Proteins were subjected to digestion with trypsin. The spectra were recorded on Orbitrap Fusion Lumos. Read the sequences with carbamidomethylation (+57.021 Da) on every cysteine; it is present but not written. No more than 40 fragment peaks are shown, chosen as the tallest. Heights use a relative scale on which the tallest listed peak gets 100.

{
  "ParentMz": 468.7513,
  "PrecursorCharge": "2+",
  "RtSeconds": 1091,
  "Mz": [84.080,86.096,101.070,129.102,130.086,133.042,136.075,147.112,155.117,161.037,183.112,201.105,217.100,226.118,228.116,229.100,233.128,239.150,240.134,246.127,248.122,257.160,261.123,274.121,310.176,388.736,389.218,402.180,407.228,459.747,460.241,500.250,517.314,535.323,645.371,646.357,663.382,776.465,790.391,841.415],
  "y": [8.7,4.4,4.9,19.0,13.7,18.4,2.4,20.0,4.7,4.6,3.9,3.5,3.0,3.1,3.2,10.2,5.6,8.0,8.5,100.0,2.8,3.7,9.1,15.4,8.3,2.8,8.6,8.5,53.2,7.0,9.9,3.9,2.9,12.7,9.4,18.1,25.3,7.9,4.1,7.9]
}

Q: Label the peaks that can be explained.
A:
* 147.112 = y1 +K
* 310.176 = y2 +Y
* 407.228 = y3 +P
* 535.323 = y4 +K
* 663.382 = y5 +Q
* 776.465 = y6 +I
* 388.736 = y6^2+
* 274.121 = b2 +CI
* 402.180 = b3 +Q
* 790.391 = b6 +KPY
* 129.102 = y1-H2O
* 130.086 = y1-NH3
* 389.218 = y3-H2O
* 517.314 = y4-H2O
* 646.357 = y5-NH3
* 133.042 = a1
* 246.127 = a2
* 459.747 = parent-H2O^2+
* 460.241 = parent-NH3^2+
* 233.128 = internal PY-CO
* 257.160 = internal QK
* 261.123 = internal PY
* 84.080 = immonium K-NH3
* 86.096 = immonium L/I
* 101.070 = immonium Q
* 136.075 = immonium Y

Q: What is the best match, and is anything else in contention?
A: CIQKPYK (prob. 0.99)

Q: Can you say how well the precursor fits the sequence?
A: That is an error of -1.9 ppm, since the calculated m/z is 468.7522.

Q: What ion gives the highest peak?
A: The peak at m/z 246.127 is assigned to a2, which represents the first 2 residues (CI), charge 1+, minus CO.